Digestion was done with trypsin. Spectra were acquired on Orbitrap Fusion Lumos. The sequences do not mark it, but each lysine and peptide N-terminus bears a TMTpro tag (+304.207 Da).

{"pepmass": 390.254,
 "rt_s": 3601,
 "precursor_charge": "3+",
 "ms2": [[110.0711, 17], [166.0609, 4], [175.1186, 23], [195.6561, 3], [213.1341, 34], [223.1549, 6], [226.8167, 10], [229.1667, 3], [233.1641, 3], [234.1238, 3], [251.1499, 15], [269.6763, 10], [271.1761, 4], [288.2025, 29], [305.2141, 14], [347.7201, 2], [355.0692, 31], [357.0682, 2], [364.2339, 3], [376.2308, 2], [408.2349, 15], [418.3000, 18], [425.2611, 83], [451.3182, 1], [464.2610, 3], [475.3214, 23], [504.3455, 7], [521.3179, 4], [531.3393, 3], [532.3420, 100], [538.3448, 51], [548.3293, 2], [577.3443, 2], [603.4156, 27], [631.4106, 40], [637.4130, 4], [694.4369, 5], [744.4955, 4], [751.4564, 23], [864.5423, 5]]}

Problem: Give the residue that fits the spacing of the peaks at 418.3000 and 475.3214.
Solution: A difference of 57.0214 is observed; it matches glycine (G), residue mass 57.0215.

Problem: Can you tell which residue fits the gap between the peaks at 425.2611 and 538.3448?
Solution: That is a gap of 113.0837, so it matches leucine or isoleucine (L/I) (residue mass 113.0841).

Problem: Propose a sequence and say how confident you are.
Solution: LGGVIHIR
Confidence: very strong, 99%

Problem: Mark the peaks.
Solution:
Imm-H: 110.0711
y1: 175.1186
y3++: 213.1341
int. IH-CO: 223.1549
int. IH: 251.1499
y4++: 269.6763
y2-NH3: 271.1761
y2: 288.2025
cleaved tag: 305.2141
y6++: 347.7201
int. IHI: 364.2339
y7++: 376.2308
y3-NH3: 408.2349
b1: 418.3000
y3: 425.2611
b2: 475.3214
a3: 504.3455
y4-NH3: 521.3179
b3: 532.3420
y4: 538.3448
a4: 603.4156
b4: 631.4106
y5: 637.4130
y6: 694.4369
b5: 744.4955
y7: 751.4564

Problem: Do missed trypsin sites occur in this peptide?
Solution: Zero missed sites.

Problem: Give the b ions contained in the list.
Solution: b1, b2, b3, b4 and b5.

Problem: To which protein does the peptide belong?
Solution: Uncharacterized protein (Bd3440, Q6MHU6), residues 57 to 64.

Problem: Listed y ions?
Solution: y1, y2, y3, y4, y5, y6 and y7.